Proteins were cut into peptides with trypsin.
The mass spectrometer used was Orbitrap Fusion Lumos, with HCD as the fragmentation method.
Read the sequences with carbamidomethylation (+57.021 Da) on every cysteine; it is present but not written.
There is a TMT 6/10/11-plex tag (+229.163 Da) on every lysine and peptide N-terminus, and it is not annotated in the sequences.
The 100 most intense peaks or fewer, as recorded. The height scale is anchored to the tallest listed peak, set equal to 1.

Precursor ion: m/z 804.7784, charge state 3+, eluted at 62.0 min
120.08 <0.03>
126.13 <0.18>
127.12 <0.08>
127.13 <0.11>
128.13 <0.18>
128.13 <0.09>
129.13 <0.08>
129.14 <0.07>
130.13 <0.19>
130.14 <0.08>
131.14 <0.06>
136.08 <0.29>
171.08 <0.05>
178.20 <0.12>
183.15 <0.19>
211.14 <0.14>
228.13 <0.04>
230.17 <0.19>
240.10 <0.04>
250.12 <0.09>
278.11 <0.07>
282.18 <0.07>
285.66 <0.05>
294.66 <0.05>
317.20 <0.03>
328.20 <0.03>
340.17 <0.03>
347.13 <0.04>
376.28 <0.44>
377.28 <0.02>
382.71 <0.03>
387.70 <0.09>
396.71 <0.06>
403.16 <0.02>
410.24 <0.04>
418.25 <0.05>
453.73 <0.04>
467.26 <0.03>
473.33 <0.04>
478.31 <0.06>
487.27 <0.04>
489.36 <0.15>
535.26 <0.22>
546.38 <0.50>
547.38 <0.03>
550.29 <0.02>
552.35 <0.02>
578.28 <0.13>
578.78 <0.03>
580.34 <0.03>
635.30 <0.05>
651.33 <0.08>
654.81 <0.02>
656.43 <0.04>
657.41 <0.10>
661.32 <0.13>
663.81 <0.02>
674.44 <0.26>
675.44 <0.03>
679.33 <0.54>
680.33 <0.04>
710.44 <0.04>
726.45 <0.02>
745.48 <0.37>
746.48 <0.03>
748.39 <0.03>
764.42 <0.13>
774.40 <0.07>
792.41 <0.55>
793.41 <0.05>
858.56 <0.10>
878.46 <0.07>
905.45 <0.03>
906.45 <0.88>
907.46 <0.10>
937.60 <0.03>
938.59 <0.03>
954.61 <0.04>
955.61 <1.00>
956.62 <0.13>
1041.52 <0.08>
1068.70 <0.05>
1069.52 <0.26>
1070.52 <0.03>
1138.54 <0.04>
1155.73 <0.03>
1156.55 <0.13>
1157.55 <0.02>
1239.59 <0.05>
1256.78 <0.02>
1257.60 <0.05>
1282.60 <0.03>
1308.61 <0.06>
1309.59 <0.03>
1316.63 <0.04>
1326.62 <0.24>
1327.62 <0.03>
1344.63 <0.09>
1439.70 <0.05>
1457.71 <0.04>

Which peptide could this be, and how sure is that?
#1 STCTINYSTSLPLAQGIK [0.99]

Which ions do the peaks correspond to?
tag reporter 126.13
tag reporter 127.12
tag reporter 127.13
tag reporter 128.13
tag reporter 128.13
tag reporter 129.13
tag reporter 129.14
tag reporter 130.13
tag reporter 130.14
tag reporter 131.14
imm Y 136.08
LP-CO internal 183.15
LP internal 211.14
IN internal 228.13
intact tag 230.17
NY-CO internal 250.12
NY internal 278.11
PLA internal 282.18
b1 317.20
y1 376.28
y1 M+1 377.28
PLAQ internal 410.24
b2 418.25
PLAQG internal 467.26
y7^2 478.31
y2 489.36
y3 546.38
y3 M+1 547.38
a3 550.29
b3 578.28
PLAQGI internal 580.34
a4 651.33
y4-H2O 656.43
y4-NH3 657.41
b4-H2O 661.32
y4 674.44
y4 M+1 675.44
b4 679.33
b4 M+1 680.33
y5 745.48
y5 M+1 746.48
a5 764.42
b5-H2O 774.40
b5 792.41
b5 M+1 793.41
y6 858.56
a6 878.46
b6 906.45
b6 M+1 907.46
y7-NH3 938.59
y7 955.61
y7 M+1 956.62
a7 1041.52
y8 1068.70
b7 1069.52
b7 M+1 1070.52
b8-H2O 1138.54
y9 1155.73
b8 1156.55
b8 M+1 1157.55
b9-H2O 1239.59
y10 1256.78
b9 1257.60
a10 1316.63
b10-H2O 1326.62
b10-H2O M+1 1327.62
b10 1344.63
b11-H2O 1439.70
b11 1457.71

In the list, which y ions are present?
y1, y2, y3, y4, y5, y6, y7, y8, y9 and y10.

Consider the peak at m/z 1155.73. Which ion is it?
m/z 1155.73 represents y9, namely the last 9 residues (SLPLAQGIK), charge 1+.

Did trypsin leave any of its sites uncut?
None were missed.